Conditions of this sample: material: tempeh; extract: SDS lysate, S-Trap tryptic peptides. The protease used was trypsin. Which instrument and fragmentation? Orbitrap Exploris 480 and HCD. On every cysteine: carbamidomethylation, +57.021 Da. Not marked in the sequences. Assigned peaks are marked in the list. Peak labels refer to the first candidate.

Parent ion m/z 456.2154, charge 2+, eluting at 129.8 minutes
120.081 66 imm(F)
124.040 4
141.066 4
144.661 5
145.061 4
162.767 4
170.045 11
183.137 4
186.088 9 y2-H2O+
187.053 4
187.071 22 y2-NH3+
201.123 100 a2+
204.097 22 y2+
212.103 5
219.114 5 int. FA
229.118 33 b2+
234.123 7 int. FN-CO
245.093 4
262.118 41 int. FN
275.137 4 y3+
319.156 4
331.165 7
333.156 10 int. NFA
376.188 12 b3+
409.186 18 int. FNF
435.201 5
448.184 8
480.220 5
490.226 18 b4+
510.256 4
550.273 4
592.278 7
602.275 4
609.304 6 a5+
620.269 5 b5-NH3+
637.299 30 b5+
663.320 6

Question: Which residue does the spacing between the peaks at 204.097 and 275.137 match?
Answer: Peak-to-peak difference 71.040; matches alanine (A), residue mass 71.037.

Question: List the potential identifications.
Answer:
- DLFNFANA, probability 98%

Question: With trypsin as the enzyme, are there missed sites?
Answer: No missed cleavages.

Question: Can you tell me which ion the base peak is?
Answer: m/z 201.123 is labelled a2+, which refers to the first 2 residues (DL), charge 1+, minus CO.

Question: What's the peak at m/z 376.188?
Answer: The ion observed at m/z 376.188 is b3+. It represents the first 3 residues (DLF), charge 1+.

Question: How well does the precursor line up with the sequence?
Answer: -2.4 ppm, based on a calculated m/z of 456.2165.